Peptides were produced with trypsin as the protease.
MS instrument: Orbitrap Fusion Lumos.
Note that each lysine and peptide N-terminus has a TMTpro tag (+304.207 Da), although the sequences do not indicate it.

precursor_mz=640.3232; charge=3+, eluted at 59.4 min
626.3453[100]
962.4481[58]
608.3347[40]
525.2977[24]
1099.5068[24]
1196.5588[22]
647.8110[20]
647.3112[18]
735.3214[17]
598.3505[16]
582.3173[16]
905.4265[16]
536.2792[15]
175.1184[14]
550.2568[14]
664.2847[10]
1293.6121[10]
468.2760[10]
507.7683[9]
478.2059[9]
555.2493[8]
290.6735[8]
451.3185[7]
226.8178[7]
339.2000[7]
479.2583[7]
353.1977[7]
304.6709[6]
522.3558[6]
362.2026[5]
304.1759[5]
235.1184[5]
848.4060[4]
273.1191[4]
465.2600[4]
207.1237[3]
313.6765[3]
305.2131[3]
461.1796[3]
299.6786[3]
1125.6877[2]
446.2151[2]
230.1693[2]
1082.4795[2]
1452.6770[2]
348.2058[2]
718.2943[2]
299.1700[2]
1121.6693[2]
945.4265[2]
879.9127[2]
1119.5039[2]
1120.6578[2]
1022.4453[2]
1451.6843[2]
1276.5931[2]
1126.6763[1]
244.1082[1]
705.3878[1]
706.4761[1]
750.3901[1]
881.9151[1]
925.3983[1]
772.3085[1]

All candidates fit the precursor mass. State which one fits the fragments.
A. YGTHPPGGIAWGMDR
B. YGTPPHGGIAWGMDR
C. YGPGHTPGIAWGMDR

B

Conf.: 0.99
Explained peaks: {"175.1184": "y(1)+", "207.1237": "int(PH-CO)", "235.1184": "int(PH)", "244.1082": "int(WG)", "273.1191": "y(2)-NH3+", "299.1700": "int(GGIA)", "305.2131": "intact tag", "446.2151": "int(PPHGG)", "461.1796": "y(4)-NH3+", "468.2760": "b(1)+", "478.2059": "y(4)+", "479.2583": "b(6)++", "507.7683": "b(7)++", "525.2977": "b(2)+", "536.2792": "b(8)++", "550.2568": "y(10)++", "598.3505": "a(3)+", "608.3347": "b(3)-H2O+", "626.3453": "b(3)+", "647.3112": "y(12)++", "647.8110": "y(12)++ isotope", "664.2847": "y(5)+", "705.3878": "b(4)-H2O+", "718.2943": "y(6)-NH3+", "735.3214": "y(6)+", "848.4060": "y(7)+", "905.4265": "y(8)+", "945.4265": "y(9)-NH3+", "962.4481": "y(9)+", "1082.4795": "y(10)-NH3+", "1099.5068": "y(10)+", "1196.5588": "y(11)+", "1276.5931": "y(12)-NH3+", "1293.6121": "y(12)+", "1451.6843": "y(14)+", "1452.6770": "y(14)+ isotope"}